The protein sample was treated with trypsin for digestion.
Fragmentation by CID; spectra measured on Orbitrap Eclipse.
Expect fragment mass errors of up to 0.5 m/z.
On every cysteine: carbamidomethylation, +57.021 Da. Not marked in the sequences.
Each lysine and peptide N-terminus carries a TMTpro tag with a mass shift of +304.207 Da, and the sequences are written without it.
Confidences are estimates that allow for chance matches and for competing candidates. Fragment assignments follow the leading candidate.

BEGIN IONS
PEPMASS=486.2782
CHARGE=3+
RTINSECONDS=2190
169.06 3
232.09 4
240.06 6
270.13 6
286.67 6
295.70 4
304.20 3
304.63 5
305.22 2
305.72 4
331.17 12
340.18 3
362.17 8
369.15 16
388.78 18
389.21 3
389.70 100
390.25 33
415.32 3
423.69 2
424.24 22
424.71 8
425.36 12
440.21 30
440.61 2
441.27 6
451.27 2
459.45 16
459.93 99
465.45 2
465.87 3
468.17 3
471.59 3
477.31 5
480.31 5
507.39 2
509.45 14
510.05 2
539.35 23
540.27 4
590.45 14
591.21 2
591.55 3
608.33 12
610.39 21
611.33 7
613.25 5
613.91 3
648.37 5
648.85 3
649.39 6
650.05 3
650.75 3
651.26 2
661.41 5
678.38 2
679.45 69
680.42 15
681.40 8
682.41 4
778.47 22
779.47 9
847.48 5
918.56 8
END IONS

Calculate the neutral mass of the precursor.
It comes to 1455.813 Da, via (m/z − 1.00728) × 3.

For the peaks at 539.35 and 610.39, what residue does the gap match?
Observed difference: 71.04. Matching residue: alanine (A). Residue mass: 71.04.

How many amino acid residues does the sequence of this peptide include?
12 residues long.

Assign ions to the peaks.
y2: 232.09
y3: 369.15
y4: 440.21
y5: 539.35
y6: 610.39
y8: 778.47
y8^2: 389.70
b2: 507.39
b3: 608.33
b4: 679.45
b5^2: 388.78
b6: 847.48
b6^2: 424.24
b7: 918.56
b7^2: 459.93
b8^2: 509.45
b3-H2O: 590.45
b4-H2O: 661.41
y5 iso1: 540.27
y6 iso1: 611.33
b4 iso1: 680.42
y8 iso1: 779.47

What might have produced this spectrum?
TTTAPAAVAHGR, almost certain